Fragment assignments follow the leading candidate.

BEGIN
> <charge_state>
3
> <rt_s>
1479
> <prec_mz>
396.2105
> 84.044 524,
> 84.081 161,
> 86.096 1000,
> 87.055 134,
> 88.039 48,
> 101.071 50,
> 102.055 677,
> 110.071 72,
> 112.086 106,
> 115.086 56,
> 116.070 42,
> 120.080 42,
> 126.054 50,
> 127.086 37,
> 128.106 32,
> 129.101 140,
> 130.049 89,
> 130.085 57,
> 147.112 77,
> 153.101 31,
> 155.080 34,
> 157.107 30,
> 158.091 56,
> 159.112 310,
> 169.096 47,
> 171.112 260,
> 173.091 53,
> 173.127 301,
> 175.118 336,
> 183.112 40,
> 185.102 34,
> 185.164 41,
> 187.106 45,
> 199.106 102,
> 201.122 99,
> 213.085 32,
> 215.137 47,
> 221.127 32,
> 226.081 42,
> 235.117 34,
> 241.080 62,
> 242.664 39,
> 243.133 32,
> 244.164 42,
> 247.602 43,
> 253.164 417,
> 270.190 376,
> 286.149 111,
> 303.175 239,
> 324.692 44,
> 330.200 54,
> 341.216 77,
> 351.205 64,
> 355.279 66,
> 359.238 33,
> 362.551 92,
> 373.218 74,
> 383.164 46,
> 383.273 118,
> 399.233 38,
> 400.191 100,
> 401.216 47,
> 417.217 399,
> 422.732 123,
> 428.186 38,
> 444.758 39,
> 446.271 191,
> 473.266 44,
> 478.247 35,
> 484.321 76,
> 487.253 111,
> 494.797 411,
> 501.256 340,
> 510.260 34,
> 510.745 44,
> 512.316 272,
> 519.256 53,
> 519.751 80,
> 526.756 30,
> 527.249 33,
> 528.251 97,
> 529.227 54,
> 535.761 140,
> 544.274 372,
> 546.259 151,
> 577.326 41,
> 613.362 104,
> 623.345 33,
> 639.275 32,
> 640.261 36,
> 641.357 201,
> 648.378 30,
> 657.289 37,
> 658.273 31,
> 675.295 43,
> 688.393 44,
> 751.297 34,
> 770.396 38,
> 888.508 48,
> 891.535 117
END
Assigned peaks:
- 175.12: y1 +R
- 303.18: y2 +Q
- 417.22: y3 +N
- 546.26: y4 +E
- 675.30: y5 +E
- 270.19: b2 +LR
- 383.27: b3 +I
- 512.32: b4 +E
- 641.36: b5 +E
- 770.40: b6 +E
- 157.11: y1-H2O
- 158.09: y1-NH3
- 286.15: y2-NH3
- 400.19: y3-NH3
- 528.25: y4-H2O
- 657.29: y5-H2O
- 658.27: y5-NH3
- 253.16: b2-NH3
- 127.09: b2-NH3++
- 623.35: b5-H2O
- 355.28: a3
- 484.32: a4
- 613.36: a5
- 399.23: internal RIE
- 84.04: Imm-E-H2O
- 86.10: Imm-L/I
- 87.06: Imm-N
- 101.07: Imm-Q
- 102.06: Imm-E
- 112.09: Imm-R-NH3
Possible peptides:
#1 LRIEEENQR | 99%
Mods: none
Theoretical neutral mass: 1185.6102 Da
Error: -0.4 ppm
Share of listed intensity explained: 51%
Bonds covered: 7 of 8
Protein match: Plectin b (LOC115567390, A0A671WSJ2)
Species: Sparus aurata
Observed mass: 1185.610 Da

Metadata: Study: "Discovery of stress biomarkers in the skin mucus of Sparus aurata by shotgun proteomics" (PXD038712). The sample was obtained from Sparus aurata. Experimental condition: material: skin mucus; treatment: hypoxia. The enzyme used for digestion was trypsin. MS used: Q Exactive.